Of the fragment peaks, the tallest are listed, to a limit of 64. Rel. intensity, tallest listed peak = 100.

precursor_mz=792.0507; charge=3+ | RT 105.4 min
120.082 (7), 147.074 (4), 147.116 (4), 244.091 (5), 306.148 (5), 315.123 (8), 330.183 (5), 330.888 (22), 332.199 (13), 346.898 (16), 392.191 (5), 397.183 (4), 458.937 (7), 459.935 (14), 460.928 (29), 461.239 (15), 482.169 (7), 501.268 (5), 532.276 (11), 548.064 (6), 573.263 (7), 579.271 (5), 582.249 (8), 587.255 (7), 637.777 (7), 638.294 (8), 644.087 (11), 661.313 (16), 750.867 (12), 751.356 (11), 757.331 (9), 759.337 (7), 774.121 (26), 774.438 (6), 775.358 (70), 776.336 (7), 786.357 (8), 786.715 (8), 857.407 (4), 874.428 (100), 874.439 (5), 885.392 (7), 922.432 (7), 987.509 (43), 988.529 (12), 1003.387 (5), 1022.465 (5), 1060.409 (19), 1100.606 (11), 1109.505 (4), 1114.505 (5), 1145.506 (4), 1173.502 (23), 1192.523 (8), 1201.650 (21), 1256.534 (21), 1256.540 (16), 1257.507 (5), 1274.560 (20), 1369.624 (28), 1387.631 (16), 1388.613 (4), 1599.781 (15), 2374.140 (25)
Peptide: GGFAM[Oxidation]VHDNDITILVNEAENAK [98%]
Mods: oxidation on M5
Molecular formula: C101H160N28O36S
Calculated mass: 2373.1271 Da
Error: +1.3 ppm
Intensity explained: 62%
Bond coverage: 11 of 21
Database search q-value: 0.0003
Neutral mass: 2373.130 Da
Residues whose order the peaks leave open: G1-D10, N20-A21
Annotated peaks: 120.082 Imm-F; 147.116 y(1); 244.091 internal NE; 332.199 y(3); 461.239 y(4); 532.276 y(5); 587.255 b(11)++; 637.777 b(12)++; 661.313 y(6); 750.867 b(14)++; 775.358 y(7); 857.407 b(16)++; 874.428 y(8); 987.509 y(9); 1060.409 b(10); 1100.606 y(10); 1109.505 b(11)-CH4SO; 1114.505 b(21)++; 1145.506 a(11); 1173.502 b(11); 1201.650 y(11); 1256.534 b(12)-H2O; 1257.507 b(12)-NH3; 1274.560 b(12); 1369.624 b(13)-H2O; 1387.631 b(13); 1599.781 b(15); 2374.140 parent

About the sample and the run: Sample conditions: organism: Physcomitrella patens. Proteins were subjected to digestion with trypsin. Instrument of acquisition: TripleTOF 5600.